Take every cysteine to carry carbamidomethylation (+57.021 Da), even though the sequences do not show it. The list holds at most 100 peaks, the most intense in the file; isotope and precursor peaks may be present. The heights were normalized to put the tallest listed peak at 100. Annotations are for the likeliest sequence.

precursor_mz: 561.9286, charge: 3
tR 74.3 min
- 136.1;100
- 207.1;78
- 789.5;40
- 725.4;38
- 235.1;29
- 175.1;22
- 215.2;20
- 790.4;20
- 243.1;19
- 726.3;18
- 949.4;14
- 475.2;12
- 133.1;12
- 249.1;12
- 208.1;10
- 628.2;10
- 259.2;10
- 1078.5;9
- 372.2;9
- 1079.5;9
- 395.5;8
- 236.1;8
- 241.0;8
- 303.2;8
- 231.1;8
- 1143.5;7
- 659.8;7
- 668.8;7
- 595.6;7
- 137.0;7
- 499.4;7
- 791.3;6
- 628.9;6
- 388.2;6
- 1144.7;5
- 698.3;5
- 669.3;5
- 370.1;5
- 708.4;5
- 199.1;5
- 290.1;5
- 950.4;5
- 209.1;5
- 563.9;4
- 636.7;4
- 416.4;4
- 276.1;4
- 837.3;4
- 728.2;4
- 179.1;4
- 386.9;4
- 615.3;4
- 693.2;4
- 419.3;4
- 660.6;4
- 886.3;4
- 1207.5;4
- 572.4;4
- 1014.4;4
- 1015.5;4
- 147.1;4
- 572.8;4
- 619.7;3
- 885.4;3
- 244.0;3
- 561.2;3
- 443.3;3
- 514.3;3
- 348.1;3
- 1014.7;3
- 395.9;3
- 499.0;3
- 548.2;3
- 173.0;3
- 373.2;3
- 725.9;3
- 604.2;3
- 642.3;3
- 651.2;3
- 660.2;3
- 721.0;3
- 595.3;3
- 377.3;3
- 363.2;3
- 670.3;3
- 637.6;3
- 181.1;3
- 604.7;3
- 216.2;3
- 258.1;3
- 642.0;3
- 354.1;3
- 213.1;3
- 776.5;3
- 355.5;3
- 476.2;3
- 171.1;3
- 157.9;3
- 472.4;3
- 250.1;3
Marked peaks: 175.1 [y1 +R], 303.2 [y2 +K], 789.5 [y6], 395.5 [y6^2], 949.4 [y7 +C], 475.2 [y7^2], 1078.5 [y8 +E], 1207.5 [y9 +E], 668.8 [y10^2 +E], 725.4 [y11^2 +L], 235.1 [b2 +AY], 348.1 [b3 +L], 207.1 [a2], 136.1 [Imm-Y], 790.4 [y6+i], 950.4 [y7+i]
Sequence: AYLEEECPEM[+15.9949]LKR (0.99)
Formula: C71H114N18O25S2
Mass error: -0.3 ppm
Intensity explained: 48%
Bond coverage: 8 of 12
Species: Mus musculus
Precursor neutral mass: 1682.764 Da
Stretches of unproven order: A1-Y2, P8-L11

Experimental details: Source species: Mus musculus. The digest was prepared with trypsin. The fragment scans are low resolution (about ±0.5 m/z).